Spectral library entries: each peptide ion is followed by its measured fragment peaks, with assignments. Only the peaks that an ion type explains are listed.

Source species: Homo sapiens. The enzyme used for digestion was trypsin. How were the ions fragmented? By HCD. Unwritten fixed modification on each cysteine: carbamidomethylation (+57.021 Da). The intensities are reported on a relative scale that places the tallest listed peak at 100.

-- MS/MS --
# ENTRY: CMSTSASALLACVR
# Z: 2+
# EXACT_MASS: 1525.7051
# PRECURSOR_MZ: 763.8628
m/z	Rel. Int.	annotation
133.043	23	a1
175.120	31	y1
264.084	69	a2
292.079	52	b2
361.101	13	b3-H2O
379.111	30	b3
434.219	19	y3
462.148	13	b4-H2O
505.257	35	y4
618.337	39	y5
731.424	35	y6
802.460	28	y7
889.496	64	y8
960.535	52	y9
1047.562	57	y10
1148.616	29	y11
1235.646	100	y12
Conf.: very high, 99%

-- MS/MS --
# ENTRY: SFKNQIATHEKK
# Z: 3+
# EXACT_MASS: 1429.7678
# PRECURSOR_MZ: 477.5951
m/z	Rel. Int.	annotation
110.071	42	immonium H
120.080	23	immonium F
129.102	100	y1-H2O
130.086	16	y1-NH3
147.112	21	y1
207.112	100	a2
235.107	11	b2
243.108	13	int. NQ
275.207	18	y2
404.249	11	y3
439.193	14	int. ATHE
471.592	26	precursor-H2O 3+
525.783	12	y9-H2O 2+
534.791	18	y9 2+
541.307	19	y4
590.331	14	y10-NH3 2+
598.837	43	y10 2+
605.301	43	b5
642.353	31	y5
713.391	54	y6
Conf.: very high, 99%